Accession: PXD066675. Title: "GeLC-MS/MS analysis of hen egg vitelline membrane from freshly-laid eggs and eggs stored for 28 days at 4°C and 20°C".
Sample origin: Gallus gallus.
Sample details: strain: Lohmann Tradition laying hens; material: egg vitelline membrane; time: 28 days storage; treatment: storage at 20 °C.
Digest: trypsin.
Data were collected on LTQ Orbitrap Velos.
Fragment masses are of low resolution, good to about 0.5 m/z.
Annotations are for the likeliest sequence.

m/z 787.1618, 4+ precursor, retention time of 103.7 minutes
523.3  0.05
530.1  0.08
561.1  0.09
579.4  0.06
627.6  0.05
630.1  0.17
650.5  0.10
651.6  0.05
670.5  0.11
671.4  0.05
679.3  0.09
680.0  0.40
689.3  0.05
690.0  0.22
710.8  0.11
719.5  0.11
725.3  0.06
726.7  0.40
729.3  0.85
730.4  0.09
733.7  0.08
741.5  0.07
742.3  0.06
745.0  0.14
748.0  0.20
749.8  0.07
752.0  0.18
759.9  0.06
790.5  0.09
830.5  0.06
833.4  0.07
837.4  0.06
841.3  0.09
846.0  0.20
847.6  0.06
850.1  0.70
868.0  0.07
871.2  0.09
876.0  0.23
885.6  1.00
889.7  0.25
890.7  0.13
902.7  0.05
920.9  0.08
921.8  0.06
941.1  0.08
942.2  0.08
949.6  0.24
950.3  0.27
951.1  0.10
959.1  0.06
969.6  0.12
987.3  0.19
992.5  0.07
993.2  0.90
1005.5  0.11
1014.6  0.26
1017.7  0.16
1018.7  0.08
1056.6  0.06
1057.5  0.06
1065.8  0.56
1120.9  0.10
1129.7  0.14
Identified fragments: 729.3 [y(13) 2+], 889.7 [b(10)], 949.6 [y(17) 2+], 1017.7 [b(11)], 890.7 [b(10) 13C], 719.5 [b(8)], 650.5 [y(6)], 790.5 [b(9)], 1018.7 [b(11) 13C], 579.4 [y(10) 2+], 689.3 [b(14) 2+], 523.3 [b(6)], 651.6 [y(6) 13C]
Ranking:
1. AVAGSHPVAVQCQEAQLVVTVHRDLFGTGR - almost certain
Mods: none | Calculated mass: 3144.6251 Da | Precursor error: -2.2 ppm | Intensity explained: 20% | Cleavages seen: 10 of 29 | Protein: Zona pellucida sperm-binding protein 3 (ZP3, P79762) | Taxon: Gallus gallus | Observed mass: 3144.618 Da